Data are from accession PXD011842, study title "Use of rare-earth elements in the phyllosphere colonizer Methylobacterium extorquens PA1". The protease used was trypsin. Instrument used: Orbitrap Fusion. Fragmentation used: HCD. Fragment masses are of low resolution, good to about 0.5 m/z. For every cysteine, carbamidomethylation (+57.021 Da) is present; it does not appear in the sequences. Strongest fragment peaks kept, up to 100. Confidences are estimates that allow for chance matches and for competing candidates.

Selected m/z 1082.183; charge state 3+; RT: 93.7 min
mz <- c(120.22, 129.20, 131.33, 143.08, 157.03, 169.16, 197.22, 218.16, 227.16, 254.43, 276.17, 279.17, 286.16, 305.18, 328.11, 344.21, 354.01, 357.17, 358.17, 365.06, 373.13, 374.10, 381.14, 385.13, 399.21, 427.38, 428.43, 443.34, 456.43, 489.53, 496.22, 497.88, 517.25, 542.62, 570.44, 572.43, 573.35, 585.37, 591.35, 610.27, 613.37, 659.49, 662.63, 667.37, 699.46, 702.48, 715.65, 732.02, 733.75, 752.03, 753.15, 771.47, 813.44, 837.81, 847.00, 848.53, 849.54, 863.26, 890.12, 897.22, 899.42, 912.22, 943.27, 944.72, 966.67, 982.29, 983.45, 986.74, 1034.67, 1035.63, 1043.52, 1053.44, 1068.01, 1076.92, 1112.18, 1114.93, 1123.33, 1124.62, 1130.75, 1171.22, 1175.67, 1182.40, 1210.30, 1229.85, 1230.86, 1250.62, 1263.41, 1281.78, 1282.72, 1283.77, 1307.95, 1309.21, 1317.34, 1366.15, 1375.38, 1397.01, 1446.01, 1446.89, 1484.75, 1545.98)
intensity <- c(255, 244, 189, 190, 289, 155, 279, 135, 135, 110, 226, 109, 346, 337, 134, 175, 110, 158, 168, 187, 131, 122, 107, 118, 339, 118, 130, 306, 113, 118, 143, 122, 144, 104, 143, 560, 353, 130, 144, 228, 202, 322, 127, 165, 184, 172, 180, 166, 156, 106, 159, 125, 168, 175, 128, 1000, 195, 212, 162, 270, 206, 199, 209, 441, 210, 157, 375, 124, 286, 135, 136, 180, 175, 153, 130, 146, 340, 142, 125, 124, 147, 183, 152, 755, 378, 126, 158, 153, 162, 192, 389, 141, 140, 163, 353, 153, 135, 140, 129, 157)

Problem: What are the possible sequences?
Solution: GVEIVDLTRPDECCGFGGTFSVFEPAVSAK 99%

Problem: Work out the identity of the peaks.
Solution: 120.22 immonium F | 129.20 a2 or y1-H2O | 157.03 b2 | 218.16 y2 | 286.16 b3 | 305.18 y3 | 381.14 b4-H2O | 399.21 b4 | 572.43 y6 | 591.35 y11^2 | 613.37 b6 | 848.53 y8 | 849.54 y8+i | 944.72 b17-H2O^2 | 982.29 b18^2 | 983.45 b9 | 1034.67 y10 | 1035.63 y10+i | 1282.72 y12 | 1484.75 b13